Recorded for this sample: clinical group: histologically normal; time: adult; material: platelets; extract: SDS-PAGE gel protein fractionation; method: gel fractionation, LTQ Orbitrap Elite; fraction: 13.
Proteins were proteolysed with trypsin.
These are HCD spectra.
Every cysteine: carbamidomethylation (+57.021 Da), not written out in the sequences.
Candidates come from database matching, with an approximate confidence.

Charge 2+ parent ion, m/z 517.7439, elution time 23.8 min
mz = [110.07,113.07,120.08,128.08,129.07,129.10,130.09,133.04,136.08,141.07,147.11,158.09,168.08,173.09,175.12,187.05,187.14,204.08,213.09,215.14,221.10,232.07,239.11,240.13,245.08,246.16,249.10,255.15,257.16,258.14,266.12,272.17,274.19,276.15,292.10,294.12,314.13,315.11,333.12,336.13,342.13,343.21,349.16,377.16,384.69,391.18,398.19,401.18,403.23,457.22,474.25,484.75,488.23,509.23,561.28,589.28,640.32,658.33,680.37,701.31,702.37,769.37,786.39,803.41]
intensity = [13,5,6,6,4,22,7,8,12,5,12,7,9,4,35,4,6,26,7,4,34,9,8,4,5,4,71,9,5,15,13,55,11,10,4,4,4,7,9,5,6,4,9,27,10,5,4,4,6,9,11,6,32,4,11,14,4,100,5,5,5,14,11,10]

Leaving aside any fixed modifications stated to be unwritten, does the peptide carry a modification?
Yes, the peptide is modified: cyclisation to pyroglutamate on the N-terminus.

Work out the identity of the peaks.
- 175.12: y1 +R
- 246.16: y2 +A
- 474.25: y4 +PM
- 561.28: y5 +S
- 658.33: y6 +P
- 786.39: y7 +Q
- 249.10: b2 +[Gln->pyro-Glu]-QH
- 377.16: b3 +Q
- 158.09: y1-NH3
- 457.22: y4-NH3
- 640.32: y6-H2O
- 769.37: y7-NH3
- 384.69: y7-H2O++
- 221.10: a2
- 349.16: a3
- 509.23: precursor-NH3++
- 266.12: int HQ
- 110.07: Imm-H

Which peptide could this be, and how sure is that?
1) [Gln->pyro-Glu]-QHQPSPMAR, 95%
Likely co-fragmented peptide: CATITPDEK, charge 2, m/z 517.74; its peaks: y1 147.11, b2 232.07, y2 276.15, b3 333.12, y3 391.18, y4 488.23, y5 589.28, y6 702.37, y7 803.41